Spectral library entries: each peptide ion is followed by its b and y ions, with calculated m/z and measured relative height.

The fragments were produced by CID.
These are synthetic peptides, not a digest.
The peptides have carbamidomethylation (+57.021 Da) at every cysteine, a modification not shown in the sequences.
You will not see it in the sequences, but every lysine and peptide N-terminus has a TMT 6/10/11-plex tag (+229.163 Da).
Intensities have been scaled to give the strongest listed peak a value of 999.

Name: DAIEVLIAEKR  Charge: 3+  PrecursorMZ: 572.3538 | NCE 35
175.119 90 y1
266.692 759 y2++
331.213 20 y3++
345.197 190 b1
366.732 50 y4++
416.234 130 b2
423.274 70 y5++
479.816 70 y6++
529.318 999 b3
532.377 110 y2
593.871 80 y8++
650.414 150 y9++
658.361 689 b4
661.419 60 y3
685.932 669 y10++
732.457 160 y4
757.429 659 b5
770.971 749 b10++
845.541 120 y5
870.513 470 b6
958.625 70 y6
983.597 140 b7
1054.635 70 b8
1057.693 30 y7
1183.677 150 b9
1186.736 30 y8

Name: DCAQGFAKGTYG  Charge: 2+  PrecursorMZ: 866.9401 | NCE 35
345.197 689 b1
505.228 120 b2
515.282 30 y8++
576.265 120 b3
579.311 20 y9++
668.858 749 b8++
694.845 40 y11++
697.369 260 b9++
704.323 310 b4
747.892 589 b10++
754.430 240 y5
761.345 170 b5
825.467 380 y6
829.424 539 b11++
908.413 230 b6
972.535 110 y7
979.451 200 b7
1029.557 330 y8
1157.615 150 y9
1228.652 120 y10
1336.708 20 b8
1388.683 999 y11
1393.730 10 b9

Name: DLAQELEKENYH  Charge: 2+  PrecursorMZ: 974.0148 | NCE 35
345.197 627 b1
433.183 46 y3
458.281 70 b2
529.318 116 b3
581.309 23 y7++
645.830 23 y8++
657.377 163 b4
693.406 70 b8++
709.859 70 y9++
745.378 93 y10++
757.927 163 b9++
786.419 279 b5
801.920 139 y11++
814.948 395 b10++
896.480 999 b11++
899.504 534 b6
919.484 651 y5
1028.546 209 b7
1048.526 23 y6
1161.610 93 y7
1290.653 70 y8
1385.804 46 b8
1418.711 46 y9
1489.748 46 y10
1514.847 46 b9
1602.833 70 y11
1628.890 46 b10
1791.953 139 b11

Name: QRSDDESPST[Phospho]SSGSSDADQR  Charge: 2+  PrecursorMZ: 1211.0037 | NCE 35
358.229 20 b1
489.242 90 y4
514.330 50 b2
601.362 90 b3
604.269 20 y5
716.389 509 b4
731.278 20 y14++
778.333 50 y7
831.416 999 b5
835.354 80 y8
865.857 60 b14++
922.386 60 y9
960.458 290 b6
1009.418 180 y10
1047.490 160 b7
1059.919 90 b18++
1144.543 470 b8
1190.432 20 y11
1231.575 20 b9
1277.464 40 y12
1461.549 260 y14
1499.621 70 b11
1590.592 110 y15
1705.619 210 y16
1817.739 70 b15
1932.766 210 b16

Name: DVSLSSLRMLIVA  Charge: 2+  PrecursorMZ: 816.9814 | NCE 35
345.197 200 b1
444.266 70 b2
531.298 90 b3
544.319 110 b8++
609.839 110 b9++
644.382 100 b4
666.381 470 b10++
702.433 40 y6
722.923 999 b11++
731.414 80 b5
772.458 789 b12++
818.446 10 b6
902.549 50 y8
931.530 30 b7
989.581 110 y9
1087.631 10 b8
1102.665 60 y10
1189.697 150 y11
1288.766 160 y12
1331.755 30 b10
1444.839 30 b11

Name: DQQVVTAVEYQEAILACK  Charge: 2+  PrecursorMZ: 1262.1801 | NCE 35
376.276 194 y1
473.256 255 b2
536.306 500 y2
601.314 693 b3
607.344 560 y3
700.383 734 b4
720.428 693 y4
727.382 31 y10++
776.916 41 y11++
799.451 999 b5
812.434 20 y12++
833.512 214 y5
862.958 31 y13++
900.499 489 b6
904.549 418 y6
912.492 20 y14++
962.027 31 y15++
971.536 642 b7
1026.056 20 y16++
1033.591 347 y7
1070.604 989 b8
1090.085 51 y17++
1161.650 347 y8
1199.647 724 b9
1324.713 560 y9
1362.710 235 b10
1453.756 958 y10
1490.769 173 b11
1552.824 591 y11
1619.811 265 b12
1623.861 398 y12
1690.849 316 b13
1724.909 856 y13
1803.933 418 b14
1823.977 459 y14
1917.017 204 b15
1923.046 153 y15
1988.054 194 b16

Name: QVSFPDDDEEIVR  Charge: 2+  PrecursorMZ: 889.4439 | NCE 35
274.187 10 y2
358.229 460 b1
387.271 130 y3
457.297 380 b2
516.314 260 y4
544.329 440 b3
645.357 999 y5
691.398 599 b4
760.384 749 y6
788.450 20 b5
875.411 609 y7
903.477 450 b6
990.437 50 y8
1018.504 539 b7
1087.490 889 y9
1133.531 609 b8
1234.559 240 y10
1262.574 160 b9
1321.591 559 y11
1391.616 210 b10
1420.659 440 y12
1504.700 100 b11
1603.769 150 b12

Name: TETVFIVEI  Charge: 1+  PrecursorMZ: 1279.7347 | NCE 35
460.260 50 b2
561.308 100 b3
660.377 310 b4
807.445 589 b5
920.529 999 b6
1019.597 919 b7
1148.640 959 b8